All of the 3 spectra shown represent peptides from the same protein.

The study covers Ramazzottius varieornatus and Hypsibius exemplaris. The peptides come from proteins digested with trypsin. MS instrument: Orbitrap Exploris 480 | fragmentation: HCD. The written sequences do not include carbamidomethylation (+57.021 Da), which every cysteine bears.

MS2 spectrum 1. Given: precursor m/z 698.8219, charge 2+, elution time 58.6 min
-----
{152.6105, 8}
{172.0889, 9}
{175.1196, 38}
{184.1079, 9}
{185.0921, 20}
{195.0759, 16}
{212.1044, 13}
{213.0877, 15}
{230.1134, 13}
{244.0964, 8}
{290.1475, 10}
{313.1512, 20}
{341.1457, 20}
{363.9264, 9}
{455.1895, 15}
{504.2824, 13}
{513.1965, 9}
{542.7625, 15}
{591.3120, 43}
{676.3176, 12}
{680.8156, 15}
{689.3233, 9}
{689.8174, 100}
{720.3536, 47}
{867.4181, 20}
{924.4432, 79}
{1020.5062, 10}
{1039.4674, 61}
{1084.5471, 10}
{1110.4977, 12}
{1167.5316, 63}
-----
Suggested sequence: QTGADGFESTIDR (99%)
Interpreted peaks:
-----
{152.6105, 8} = none
{172.0889, 9} = none
{175.1196, 38} = y(1)
{184.1079, 9} = none
{185.0921, 20} = none
{195.0759, 16} = none
{212.1044, 13} = b(2)-18
{213.0877, 15} = b(2)-17
{230.1134, 13} = b(2)
{244.0964, 8} = none
{290.1475, 10} = y(2)
{313.1512, 20} = none
{341.1457, 20} = b(4)-17
{363.9264, 9} = none
{455.1895, 15} = b(5)-18
{504.2824, 13} = y(4)
{513.1965, 9} = b(6)-17
{542.7625, 15} = none
{591.3120, 43} = y(5)
{676.3176, 12} = none
{680.8156, 15} = none
{689.3233, 9} = none
{689.8174, 100} = precursor-18^2
{720.3536, 47} = y(6)
{867.4181, 20} = y(7)
{924.4432, 79} = y(8)
{1020.5062, 10} = none
{1039.4674, 61} = y(9)
{1084.5471, 10} = none
{1110.4977, 12} = y(10)
{1167.5316, 63} = y(11)
-----

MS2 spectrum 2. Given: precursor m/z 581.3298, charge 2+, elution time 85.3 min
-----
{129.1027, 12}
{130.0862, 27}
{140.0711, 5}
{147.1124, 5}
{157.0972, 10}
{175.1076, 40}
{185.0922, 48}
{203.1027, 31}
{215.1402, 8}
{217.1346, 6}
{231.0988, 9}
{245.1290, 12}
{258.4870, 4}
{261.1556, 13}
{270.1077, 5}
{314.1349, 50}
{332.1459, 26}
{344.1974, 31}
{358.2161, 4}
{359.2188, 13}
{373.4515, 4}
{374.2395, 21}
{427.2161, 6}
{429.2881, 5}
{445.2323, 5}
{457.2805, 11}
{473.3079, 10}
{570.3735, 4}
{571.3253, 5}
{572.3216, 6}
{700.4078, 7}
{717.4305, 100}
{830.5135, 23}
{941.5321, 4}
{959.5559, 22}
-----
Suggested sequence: TTELPFVLNK (99%)
Interpreted peaks:
-----
{129.1027, 12} = y(1)-18
{130.0862, 27} = y(1)-17
{140.0711, 5} = none
{147.1124, 5} = y(1)
{157.0972, 10} = none
{175.1076, 40} = a(2)
{185.0922, 48} = b(2)-18
{203.1027, 31} = b(2)
{215.1402, 8} = none
{217.1346, 6} = internal-PF-28
{231.0988, 9} = internal-TE
{245.1290, 12} = internal-PF
{258.4870, 4} = none
{261.1556, 13} = y(2)
{270.1077, 5} = none
{314.1349, 50} = b(3)-18
{332.1459, 26} = b(3)
{344.1974, 31} = internal-PFV
{358.2161, 4} = none
{359.2188, 13} = y(6)^2
{373.4515, 4} = none
{374.2395, 21} = y(3)
{427.2161, 6} = b(4)-18
{429.2881, 5} = none
{445.2323, 5} = b(4)
{457.2805, 11} = internal-LPFV
{473.3079, 10} = y(4)
{570.3735, 4} = none
{571.3253, 5} = internal-PFVLN
{572.3216, 6} = precursor-18^2
{700.4078, 7} = y(6)-17
{717.4305, 100} = y(6)
{830.5135, 23} = y(7)
{941.5321, 4} = none
{959.5559, 22} = y(8)
-----

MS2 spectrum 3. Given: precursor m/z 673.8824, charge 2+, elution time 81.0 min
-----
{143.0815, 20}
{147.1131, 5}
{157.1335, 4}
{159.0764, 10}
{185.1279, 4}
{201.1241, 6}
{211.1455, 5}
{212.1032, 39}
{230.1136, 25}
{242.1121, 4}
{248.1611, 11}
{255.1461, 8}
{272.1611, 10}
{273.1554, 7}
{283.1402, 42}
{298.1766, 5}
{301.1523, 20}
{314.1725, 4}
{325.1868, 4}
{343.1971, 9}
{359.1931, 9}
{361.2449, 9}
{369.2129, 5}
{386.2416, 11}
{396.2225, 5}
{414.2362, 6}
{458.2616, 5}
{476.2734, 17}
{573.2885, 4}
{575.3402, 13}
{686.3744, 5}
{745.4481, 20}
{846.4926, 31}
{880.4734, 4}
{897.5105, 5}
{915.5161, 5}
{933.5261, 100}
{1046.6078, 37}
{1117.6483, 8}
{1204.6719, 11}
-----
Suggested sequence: AASALSTAVVDITK (99%)
Interpreted peaks:
-----
{143.0815, 20} = b(2)
{147.1131, 5} = y(1)
{157.1335, 4} = internal-AL-28
{159.0764, 10} = internal-AS
{185.1279, 4} = internal-AL
{201.1241, 6} = internal-LS
{211.1455, 5} = none
{212.1032, 39} = b(3)-18
{230.1136, 25} = b(3)
{242.1121, 4} = none
{248.1611, 11} = y(2)
{255.1461, 8} = none
{272.1611, 10} = internal-SAL
{273.1554, 7} = a(4)
{283.1402, 42} = b(4)-18
{298.1766, 5} = none
{301.1523, 20} = b(4)
{314.1725, 4} = internal-VVD
{325.1868, 4} = none
{343.1971, 9} = internal-ASAL
{359.1931, 9} = internal-SALS
{361.2449, 9} = y(3)
{369.2129, 5} = none
{386.2416, 11} = a(5)
{396.2225, 5} = b(5)-18
{414.2362, 6} = b(5)
{458.2616, 5} = y(4)-18
{476.2734, 17} = y(4)
{573.2885, 4} = none
{575.3402, 13} = y(5)
{686.3744, 5} = none
{745.4481, 20} = y(7)
{846.4926, 31} = y(8)
{880.4734, 4} = none
{897.5105, 5} = none
{915.5161, 5} = y(9)-18
{933.5261, 100} = y(9)
{1046.6078, 37} = y(10)
{1117.6483, 8} = y(11)
{1204.6719, 11} = y(12)
-----

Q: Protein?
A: Fatty acid-binding protein, heart (BV898_06945, A0A1W0WV62, Hypsibius exemplaris).

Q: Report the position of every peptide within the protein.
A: AASALSTAVVDITK (32-45), TTELPFVLNK (61-70), QTGADGFESTIDR (97-109).

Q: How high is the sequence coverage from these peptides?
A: Sequence coverage is 28% (37 of 134 residues).